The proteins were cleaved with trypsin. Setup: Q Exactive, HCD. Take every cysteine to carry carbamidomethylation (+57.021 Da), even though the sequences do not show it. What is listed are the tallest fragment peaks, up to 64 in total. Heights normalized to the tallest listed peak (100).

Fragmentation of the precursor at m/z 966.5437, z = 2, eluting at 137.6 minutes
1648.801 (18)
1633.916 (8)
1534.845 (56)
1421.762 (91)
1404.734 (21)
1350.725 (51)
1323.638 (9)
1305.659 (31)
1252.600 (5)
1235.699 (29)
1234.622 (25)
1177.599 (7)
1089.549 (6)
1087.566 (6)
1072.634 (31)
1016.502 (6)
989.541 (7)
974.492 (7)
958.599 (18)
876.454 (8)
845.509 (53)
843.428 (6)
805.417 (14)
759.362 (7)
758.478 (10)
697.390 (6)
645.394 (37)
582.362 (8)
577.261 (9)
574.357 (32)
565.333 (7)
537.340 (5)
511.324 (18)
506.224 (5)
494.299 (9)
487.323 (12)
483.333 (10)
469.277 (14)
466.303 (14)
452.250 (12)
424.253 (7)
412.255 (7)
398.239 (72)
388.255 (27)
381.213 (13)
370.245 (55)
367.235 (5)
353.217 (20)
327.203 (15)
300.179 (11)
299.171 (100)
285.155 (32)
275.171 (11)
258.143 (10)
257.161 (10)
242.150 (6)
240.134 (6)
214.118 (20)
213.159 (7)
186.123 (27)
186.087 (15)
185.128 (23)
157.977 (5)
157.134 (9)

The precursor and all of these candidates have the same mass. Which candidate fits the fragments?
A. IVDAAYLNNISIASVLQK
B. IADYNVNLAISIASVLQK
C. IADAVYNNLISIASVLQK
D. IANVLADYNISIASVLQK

Option: D; peptide: IANVLADYNISIASVLQK. Ion matches (b and y): 12 for A, 12 for B, 11 for C and 21 for D.

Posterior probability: 99%
Identified fragments: y(2) at 275.17, y(3) at 388.26, y(4) at 487.32, y(5) at 574.36, y(6) at 645.39, y(7) at 758.48, y(8) at 845.51, y(9) at 958.60, y(10) at 1072.63, y(11) at 1235.70, y(12) at 1350.73, y(13) at 1421.76, y(14) at 1534.85, y(15) at 1633.92, b(2) at 185.13, b(3) at 299.17, b(4) at 398.24, b(5) at 511.32, b(6) at 582.36, b(7) at 697.39, b(9) at 974.49, y(2)-H2O at 257.16, y(2)-NH3 at 258.14, y(3)-H2O at 370.25, y(13)-NH3 at 1404.73, b(4)-NH3 at 381.21, b(5)-NH3 at 494.30, b(6)-NH3 at 565.33, b(8)-NH3 at 843.43, a(2) at 157.13, int(AN) at 186.09, int(NV-CO) at 186.12, int(VL) at 213.16, int(NV) at 214.12, int(LQ) at 242.15, int(ANV) at 285.16, int(NVL) at 327.20, int(DYNI) at 506.22